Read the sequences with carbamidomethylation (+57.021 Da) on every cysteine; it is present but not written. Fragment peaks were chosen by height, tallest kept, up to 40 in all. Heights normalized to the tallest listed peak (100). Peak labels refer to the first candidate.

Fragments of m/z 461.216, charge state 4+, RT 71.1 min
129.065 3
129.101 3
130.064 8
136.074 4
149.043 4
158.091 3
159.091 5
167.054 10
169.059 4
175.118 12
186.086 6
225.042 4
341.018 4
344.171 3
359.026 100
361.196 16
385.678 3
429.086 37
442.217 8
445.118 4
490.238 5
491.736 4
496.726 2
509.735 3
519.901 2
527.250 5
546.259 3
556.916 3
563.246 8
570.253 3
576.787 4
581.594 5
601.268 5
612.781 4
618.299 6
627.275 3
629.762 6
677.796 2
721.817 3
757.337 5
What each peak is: 129.101 (a2), 136.074 (immonium Y), 158.091 (y1-NH3), 159.091 (immonium W), 175.118 (y1), 344.171 (y2-NH3), 361.196 (y2), 490.238 (y3), 601.268 (y4-NH3), 618.299 (y4)
Call: VGQAAIGYIPTDQEWR + a calcium ion in place of two protons (+37.947 Da) (site open)
Match confidence: about even
Precursor neutral mass: 1840.835 Da

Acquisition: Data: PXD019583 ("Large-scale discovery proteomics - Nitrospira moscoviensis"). organism=Nitrospira moscoviensis. Experimental condition: run type: fraction series; strain: M-1; genome: NZ_CP011801.1; material: cells; medium: NOB mineral salts medium with nitrite; setting: membrane bioreactor, steady state; extract: soluble protein fraction, high pH reversed-phase fractionated; fraction: high pH fraction 4. Proteolysis was carried out with trypsin. Instrument of acquisition: Q Exactive.